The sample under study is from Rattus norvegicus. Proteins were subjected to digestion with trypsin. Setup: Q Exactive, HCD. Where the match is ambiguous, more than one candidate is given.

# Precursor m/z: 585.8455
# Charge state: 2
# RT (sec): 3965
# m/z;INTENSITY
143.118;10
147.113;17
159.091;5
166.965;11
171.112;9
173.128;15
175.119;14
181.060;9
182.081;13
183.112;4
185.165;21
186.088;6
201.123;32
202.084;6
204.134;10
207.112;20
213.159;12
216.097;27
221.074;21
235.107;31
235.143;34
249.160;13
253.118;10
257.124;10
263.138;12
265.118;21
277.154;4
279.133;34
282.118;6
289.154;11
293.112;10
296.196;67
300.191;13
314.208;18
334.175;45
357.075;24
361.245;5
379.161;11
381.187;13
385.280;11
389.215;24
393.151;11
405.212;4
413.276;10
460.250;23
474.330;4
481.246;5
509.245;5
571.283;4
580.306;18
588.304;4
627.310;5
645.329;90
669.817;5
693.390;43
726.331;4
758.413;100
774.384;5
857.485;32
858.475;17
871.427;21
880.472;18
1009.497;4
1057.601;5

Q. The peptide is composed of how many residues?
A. Peptide length = 12 residues.

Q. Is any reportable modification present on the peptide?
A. No, there is none to report.

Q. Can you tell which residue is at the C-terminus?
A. Lysine (K)

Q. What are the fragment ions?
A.
y1 147.113
y2 204.134
y4 389.215
y5 460.250
y6 588.304
y7 645.329
y8 758.413
y9 857.485
y11 1057.601
b2 201.123
b3 314.208
b4 413.276
y6-17 571.283
b2-18 183.112
b3-18 296.196
a2 173.128
a4 385.280
internal-IG-28 143.118
internal-IG 171.112
internal-LV-28 185.165
internal-GQ 186.088
internal-LV 213.159
internal-GQA 257.124
internal-SLV 300.191

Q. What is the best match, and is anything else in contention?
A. LSLVIGQAGQGK
ID confidence: secure, 99%

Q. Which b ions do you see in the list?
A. b2, b3 and b4.